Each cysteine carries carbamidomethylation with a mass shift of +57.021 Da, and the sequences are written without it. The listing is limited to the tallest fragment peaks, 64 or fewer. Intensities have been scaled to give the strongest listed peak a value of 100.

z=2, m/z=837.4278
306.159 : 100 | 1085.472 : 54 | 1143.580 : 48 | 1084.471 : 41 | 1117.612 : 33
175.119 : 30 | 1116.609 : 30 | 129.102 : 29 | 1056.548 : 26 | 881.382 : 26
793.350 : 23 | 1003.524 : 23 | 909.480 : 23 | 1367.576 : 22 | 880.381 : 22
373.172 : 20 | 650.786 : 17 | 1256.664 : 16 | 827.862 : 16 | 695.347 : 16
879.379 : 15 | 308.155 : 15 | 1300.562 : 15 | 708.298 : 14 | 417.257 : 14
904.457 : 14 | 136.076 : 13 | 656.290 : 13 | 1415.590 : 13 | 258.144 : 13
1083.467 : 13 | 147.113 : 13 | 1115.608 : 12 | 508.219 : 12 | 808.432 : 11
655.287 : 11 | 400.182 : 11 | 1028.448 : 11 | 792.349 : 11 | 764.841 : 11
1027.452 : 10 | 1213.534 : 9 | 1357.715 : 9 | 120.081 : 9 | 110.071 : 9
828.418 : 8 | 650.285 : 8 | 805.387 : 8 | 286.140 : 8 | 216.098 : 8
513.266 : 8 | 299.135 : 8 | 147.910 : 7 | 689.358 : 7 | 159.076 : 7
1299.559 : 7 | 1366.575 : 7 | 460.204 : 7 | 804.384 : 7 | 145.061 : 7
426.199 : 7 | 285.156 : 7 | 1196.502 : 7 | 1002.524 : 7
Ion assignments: {"120.081": "imm. F", "136.076": "imm. Y", "159.076": "b(2)", "175.119": "y(1)", "216.098": "internal-GSA", "299.135": "b(4)-18", "400.182": "b(5)-18", "417.257": "y(4)", "513.266": "b(6)-18", "695.347": "y(6)", "808.432": "y(7)", "828.418": "precursor-18^2+", "909.480": "y(8)", "1056.548": "y(9)", "1143.580": "y(10)", "1256.664": "y(11)", "1357.715": "y(12)"}
Best candidate: TGSATLSFTIYDGGKR
Conf.: 99%
Chemical formula: C73H116N20O25; Calculated monoisotopic mass: 1672.8420 Da; Protein match: Outer membrane protein, TolC-like (SMUL_1710, A0AA86ALE3); Protein positions: 79-94; Species: Sulfurospirillum multivorans

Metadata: Species listed for the study: Sulfurospirillum multivorans and Sulfurospirillum cavolei NBRC 109482. Sample details: material: cells; extract: crude extract, short SDS gel cleanup. Digestion: trypsin. Recorded with HCD fragmentation (instrument: Orbitrap Fusion).